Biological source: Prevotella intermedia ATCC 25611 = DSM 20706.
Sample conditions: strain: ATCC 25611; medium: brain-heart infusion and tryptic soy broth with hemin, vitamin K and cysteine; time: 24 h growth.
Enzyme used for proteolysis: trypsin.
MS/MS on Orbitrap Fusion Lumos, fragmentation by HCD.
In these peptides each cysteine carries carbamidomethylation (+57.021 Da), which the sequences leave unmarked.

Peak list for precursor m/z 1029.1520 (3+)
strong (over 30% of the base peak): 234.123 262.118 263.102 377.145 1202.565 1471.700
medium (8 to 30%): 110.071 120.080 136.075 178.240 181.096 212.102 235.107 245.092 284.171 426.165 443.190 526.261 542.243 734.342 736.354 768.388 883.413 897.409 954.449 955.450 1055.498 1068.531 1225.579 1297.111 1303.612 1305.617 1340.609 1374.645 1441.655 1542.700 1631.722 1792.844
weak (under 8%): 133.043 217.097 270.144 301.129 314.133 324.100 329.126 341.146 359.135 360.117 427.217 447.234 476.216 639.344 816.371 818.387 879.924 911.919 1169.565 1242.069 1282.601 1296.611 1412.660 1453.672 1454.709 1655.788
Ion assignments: 284.171 -> y2+, 447.234 -> y3+, 734.342 -> y6+, 897.409 -> y7+, 1225.579 -> y10+, 1340.609 -> y11+, 1441.655 -> y12+, 1542.700 -> y13+, 1655.788 -> y14+, 1792.844 -> y15+, 1305.617 -> y22++, 1412.660 -> y24++, 262.118 -> b2+, 377.145 -> b3+, 476.216 -> b4+, 1296.611 -> y22-H2O++, 1297.111 -> y22-NH3++, 245.092 -> b2-NH3+, 359.135 -> b3-H2O+, 360.117 -> b3-NH3+, 234.123 -> a2+, 235.107 -> int. FD-CO, 263.102 -> int. FD, 301.129 -> int. YH, 314.133 -> int. PTD, 427.217 -> int. PTDL, 542.243 -> int. PTDLD, 110.071 -> immonium H, 120.080 -> immonium F, 136.075 -> immonium Y
Sequence: NFDVPTDLDYLHITTN[Deamidated]NTIYGTEYHK
Chance of being right: 0.95
Elemental formula: C139H201N33O47
Precursor mass error: -0.4 ppm
Share of listed intensity explained: 52%
Protein match: Phosphoserine aminotransferase (serC, A0A2D3L5L3)
Protein's organism: Prevotella intermedia
Stretches of unproven order: N1-F2, P5-L11, N17-I19, G21-E23, H25-K26